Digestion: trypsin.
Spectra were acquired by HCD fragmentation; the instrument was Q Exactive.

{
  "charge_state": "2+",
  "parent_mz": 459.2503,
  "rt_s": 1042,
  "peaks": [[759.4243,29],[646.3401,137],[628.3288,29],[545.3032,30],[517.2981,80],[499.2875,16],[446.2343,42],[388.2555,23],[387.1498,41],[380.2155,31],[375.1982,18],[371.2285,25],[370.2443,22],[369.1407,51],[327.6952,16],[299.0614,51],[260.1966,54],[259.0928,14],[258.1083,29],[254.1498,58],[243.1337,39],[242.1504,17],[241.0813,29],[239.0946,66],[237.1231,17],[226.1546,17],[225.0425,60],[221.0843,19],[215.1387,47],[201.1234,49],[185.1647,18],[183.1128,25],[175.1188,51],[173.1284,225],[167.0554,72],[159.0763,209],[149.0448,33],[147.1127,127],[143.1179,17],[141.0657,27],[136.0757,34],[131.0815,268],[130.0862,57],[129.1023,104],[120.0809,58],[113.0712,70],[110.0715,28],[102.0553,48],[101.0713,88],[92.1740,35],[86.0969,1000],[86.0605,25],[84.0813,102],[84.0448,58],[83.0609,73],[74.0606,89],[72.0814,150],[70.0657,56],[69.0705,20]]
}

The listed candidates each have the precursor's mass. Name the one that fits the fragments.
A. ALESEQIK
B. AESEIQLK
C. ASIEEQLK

(C)
Match counts for b and y ions: 4 for A, 3 for B and 8 for C.

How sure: almost certain, 99%
Peak annotations:
Imm-L/I: 86.0969
a2: 131.0815
internal SI-CO: 173.1284
b2: 159.0763
y5: 646.3401
y1: 147.1127
y1-H2O: 129.1023
Imm-K-NH3: 84.0813
Imm-Q: 101.0713
y4: 517.2981
b3-H2O: 254.1498
Imm-E-H2O: 84.0448
y1-NH3: 130.0862
y2: 260.1966
internal EEQ-H2O: 369.1407
internal SI: 201.1234
Imm-E: 102.0553
internal IE-CO: 215.1387
internal EEQ: 387.1498
internal IE: 243.1337
y6^2+: 380.2155
internal EQ: 258.1083
y5-H2O: 628.3288
y6: 759.4243
internal EE-H2O: 241.0813
b2-H2O: 141.0657
y3-NH3: 371.2285
internal SI-H2O: 183.1128
y3: 388.2555
y3-H2O: 370.2443
internal QL: 242.1504
y4-H2O: 499.2875
internal EE: 259.0928